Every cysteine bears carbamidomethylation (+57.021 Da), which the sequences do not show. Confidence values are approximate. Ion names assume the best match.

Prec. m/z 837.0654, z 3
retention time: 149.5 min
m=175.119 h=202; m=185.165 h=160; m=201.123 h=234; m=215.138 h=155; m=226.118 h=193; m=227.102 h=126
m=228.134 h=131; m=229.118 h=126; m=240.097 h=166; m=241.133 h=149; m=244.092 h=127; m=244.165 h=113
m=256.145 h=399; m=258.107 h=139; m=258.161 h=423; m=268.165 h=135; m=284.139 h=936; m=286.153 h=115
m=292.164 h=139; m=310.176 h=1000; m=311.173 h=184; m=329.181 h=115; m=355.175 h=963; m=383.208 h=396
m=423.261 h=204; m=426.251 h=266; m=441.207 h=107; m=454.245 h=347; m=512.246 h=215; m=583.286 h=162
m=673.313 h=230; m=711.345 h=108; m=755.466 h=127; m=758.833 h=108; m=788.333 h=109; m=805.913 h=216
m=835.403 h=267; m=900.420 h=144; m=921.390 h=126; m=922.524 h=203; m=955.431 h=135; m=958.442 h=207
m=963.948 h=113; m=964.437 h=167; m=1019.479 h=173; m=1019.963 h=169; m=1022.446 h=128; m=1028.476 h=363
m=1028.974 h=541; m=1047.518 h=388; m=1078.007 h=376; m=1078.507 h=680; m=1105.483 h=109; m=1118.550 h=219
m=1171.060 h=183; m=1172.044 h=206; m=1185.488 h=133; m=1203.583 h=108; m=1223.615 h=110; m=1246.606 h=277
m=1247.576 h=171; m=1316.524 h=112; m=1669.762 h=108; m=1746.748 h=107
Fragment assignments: y2-H2O = 292.164; y2 = 310.176; b3 = 355.175; PWV internal = 383.208; y3 = 423.261; a4 = 426.251; b4 = 454.245; PWVE internal = 512.246; b5 = 583.286; b6 = 711.345; y13++ = 835.403; y15-NH3++ = 955.431; y15++ = 963.948; y16-H2O++ = 1019.479; y16-NH3++ = 1019.963; y16++ = 1028.476; y16++ isotope = 1028.974; y17++ = 1078.007; y17++ isotope = 1078.507; b10-H2O = 1105.483; y18++ = 1171.060; y9 = 1223.615
Top candidate: APWVEQEGPEYWDRNTQIYK, 99%
Theoretical neutral mass: 2508.1710 Da; Error: +1.3 ppm; Backbone bonds with an ion: 9 of 19; Observed mass: 2508.174 Da; Order not fixed by the main ion series: A1-P2, G8-Y11, W12-Q17, Y19-K20

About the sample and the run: Species of origin: Homo sapiens. Recorded for this sample: material: cell line; strain: JHOS2. The fragmentation method was HCD.